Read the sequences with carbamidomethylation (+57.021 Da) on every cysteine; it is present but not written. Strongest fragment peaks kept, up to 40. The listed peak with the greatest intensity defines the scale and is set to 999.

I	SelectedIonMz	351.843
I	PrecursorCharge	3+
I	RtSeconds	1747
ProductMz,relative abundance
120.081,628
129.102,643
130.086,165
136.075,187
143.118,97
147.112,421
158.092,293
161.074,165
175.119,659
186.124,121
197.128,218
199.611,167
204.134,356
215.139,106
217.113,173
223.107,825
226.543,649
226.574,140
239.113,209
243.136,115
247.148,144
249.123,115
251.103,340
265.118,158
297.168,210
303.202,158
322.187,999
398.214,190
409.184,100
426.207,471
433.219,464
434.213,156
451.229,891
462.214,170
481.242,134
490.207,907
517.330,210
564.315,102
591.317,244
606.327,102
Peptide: M(ox)RGEIEFR
Confidence: very high
Modifications: oxidation on M1; Formula: C44H72N14O14S; Calculated mass: 1052.5073 Da; Bonds covered: 4 of 7; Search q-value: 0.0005; Taxon: Fervidobacterium pennivorans; Neutral mass: 1052.507 Da
Peak assignments: 120.081 [imm F]; 158.092 [y1-NH3]; 175.119 [y1]; 217.113 [y3-H2O++]; 297.168 [b3-CH4SO]; 322.187 [y2]; 426.207 [b4-CH4SO]; 433.219 [y3-H2O]; 451.229 [y3]; 462.214 [a4]; 490.207 [b4]; 564.315 [y4]

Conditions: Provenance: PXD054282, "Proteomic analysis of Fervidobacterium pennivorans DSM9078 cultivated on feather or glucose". The specimen is from Fervidobacterium pennivorans DSM 9078. Conditions of this sample: strain: DSM 9078; genome: CP003260. The proteins had been digested by trypsin. Mass spectrometer: Orbitrap Exploris 480.